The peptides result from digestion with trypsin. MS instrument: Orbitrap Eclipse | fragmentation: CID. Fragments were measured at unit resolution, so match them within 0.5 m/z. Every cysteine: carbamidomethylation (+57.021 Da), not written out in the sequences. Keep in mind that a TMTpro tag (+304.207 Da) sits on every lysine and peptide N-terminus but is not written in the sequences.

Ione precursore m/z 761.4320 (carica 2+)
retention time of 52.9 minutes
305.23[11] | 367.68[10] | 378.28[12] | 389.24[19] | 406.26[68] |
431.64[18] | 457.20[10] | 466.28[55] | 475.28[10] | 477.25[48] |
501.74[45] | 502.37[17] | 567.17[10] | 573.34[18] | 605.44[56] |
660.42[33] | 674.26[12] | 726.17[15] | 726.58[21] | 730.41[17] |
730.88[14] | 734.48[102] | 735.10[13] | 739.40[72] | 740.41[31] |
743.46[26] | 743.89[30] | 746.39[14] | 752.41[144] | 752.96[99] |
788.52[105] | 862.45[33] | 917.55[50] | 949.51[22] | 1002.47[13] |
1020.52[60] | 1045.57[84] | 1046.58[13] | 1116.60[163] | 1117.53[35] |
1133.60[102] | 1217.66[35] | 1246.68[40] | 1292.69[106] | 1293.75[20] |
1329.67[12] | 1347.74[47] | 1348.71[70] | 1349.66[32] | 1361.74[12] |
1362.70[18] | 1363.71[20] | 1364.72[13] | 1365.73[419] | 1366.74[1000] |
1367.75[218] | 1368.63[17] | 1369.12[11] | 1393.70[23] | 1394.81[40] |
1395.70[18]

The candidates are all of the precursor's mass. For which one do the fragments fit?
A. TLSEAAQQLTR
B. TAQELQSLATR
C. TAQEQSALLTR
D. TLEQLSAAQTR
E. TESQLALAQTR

C
Match counts for b and y ions: 8 for A, 10 for B, 18 for C, 7 for D and 5 for E.

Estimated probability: 99%
Peaks accounted for:
389.24 y3
502.37 y4
660.42 y6
788.52 y7
917.55 y8
1045.57 y9
1116.60 y10
406.26 b1
477.25 b2
605.44 b3
734.48 b4
862.45 b5
949.51 b6
1020.52 b7
1133.60 b8
1246.68 b9
1347.74 b10
752.41 prec-H2O²⁺
1046.58 y9 13C
1117.53 y10 13C